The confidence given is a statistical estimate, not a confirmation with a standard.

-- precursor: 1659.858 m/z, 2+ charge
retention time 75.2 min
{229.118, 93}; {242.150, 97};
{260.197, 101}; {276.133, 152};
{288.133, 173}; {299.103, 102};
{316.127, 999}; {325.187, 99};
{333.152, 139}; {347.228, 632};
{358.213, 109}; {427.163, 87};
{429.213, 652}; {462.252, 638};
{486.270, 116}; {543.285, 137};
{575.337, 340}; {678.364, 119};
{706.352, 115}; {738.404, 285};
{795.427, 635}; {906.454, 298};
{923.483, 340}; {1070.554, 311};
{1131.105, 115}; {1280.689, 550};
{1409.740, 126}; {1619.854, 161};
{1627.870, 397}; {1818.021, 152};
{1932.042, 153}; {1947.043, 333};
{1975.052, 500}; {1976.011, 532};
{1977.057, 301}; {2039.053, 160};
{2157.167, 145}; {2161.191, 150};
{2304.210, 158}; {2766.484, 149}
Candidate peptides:
1. WELLQQM[Oxidation]NVGTRPINLEPIFQGYIDSLK (90%)
Calculated mass: 3317.7118 Da | Backbone bonds with an ion: 13 of 27 | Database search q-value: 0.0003 | Protein match: Keratin, type II cytoskeletal 2 epidermal (KRT2, P35908) | Residues: 210-237 | Protein's organism: Homo sapiens
What each peak is: {"229.118": "int ID", "242.150": "int LQ", "260.197": "y2", "276.133": "int FQ", "288.133": "a2", "316.127": "b2", "325.187": "int PIN", "347.228": "y3", "358.213": "int PIF", "429.213": "b3", "462.252": "y4", "486.270": "int PIFQ", "575.337": "y5", "706.352": "int PIFQGY", "738.404": "y6", "795.427": "y7", "906.454": "y8-NH3", "923.483": "y8", "1070.554": "y9", "1280.689": "y11", "1409.740": "y12", "1619.854": "y14-NH3", "1627.870": "precursor-CH4SO^2", "1975.052": "b17-CH4SO", "2039.053": "b17", "2161.191": "y19"}

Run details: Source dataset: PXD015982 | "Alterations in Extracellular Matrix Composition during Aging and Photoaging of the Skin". In terms of species, the sample is from Homo sapiens. The sample: material: skin, forearm (sun-exposed). The digestion used trypsin. Acquisition was done on LTQ Orbitrap Velos.